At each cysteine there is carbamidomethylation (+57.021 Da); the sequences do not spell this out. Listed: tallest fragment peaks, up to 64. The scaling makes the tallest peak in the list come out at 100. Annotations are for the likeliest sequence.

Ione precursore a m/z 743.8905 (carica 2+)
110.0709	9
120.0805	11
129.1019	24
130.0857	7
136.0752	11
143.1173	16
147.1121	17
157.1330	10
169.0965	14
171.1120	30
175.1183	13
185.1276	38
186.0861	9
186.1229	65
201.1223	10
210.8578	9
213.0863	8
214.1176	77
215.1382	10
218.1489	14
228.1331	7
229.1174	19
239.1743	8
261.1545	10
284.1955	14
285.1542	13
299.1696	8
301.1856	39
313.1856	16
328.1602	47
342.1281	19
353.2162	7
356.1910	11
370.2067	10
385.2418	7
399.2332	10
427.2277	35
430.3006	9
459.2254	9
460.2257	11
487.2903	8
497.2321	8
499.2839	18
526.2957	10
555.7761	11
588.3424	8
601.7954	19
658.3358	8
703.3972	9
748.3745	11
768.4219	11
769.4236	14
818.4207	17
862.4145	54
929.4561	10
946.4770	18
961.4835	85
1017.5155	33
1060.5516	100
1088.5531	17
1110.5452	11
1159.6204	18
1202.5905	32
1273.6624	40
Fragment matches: y1 175.1183 | y6 588.3424 | y7 748.3745 | y8 862.4145 | y9 961.4835 | y10 1060.5516 | y11 1159.6204 | y12 1273.6624 | b2 214.1176 | b3 328.1602 | b4 427.2277 | b5 526.2957 | a2 186.1229 | a4 399.2332 | int(GL-CO) 143.1173 | int(LA-CO) 157.1330 | int(GL) 171.1120 | int(LA) 185.1276 | int(VNV) 313.1856
Rank 1: NVNVVVNCTGLAAR, 0.99
Chemical formula: C61H107N21O20S | Calculated mass: 1485.7722 Da | Share of listed intensity explained: 53% | Backbone bonds with an ion: 8 of 13 | From protein: D-amino-acid oxidase-like (LOC116308633, A0A6P8JBA3) | Stretches of unproven order: N1-V2, T9-A13

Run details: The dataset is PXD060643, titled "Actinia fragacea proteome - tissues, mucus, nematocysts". The sample was obtained from Actinia fragacea. Sample details: extract: SDT buffer protein extract, trypsin digest. Peptides were produced with trypsin as the protease. Run on Q Exactive HF, fragmented with HCD.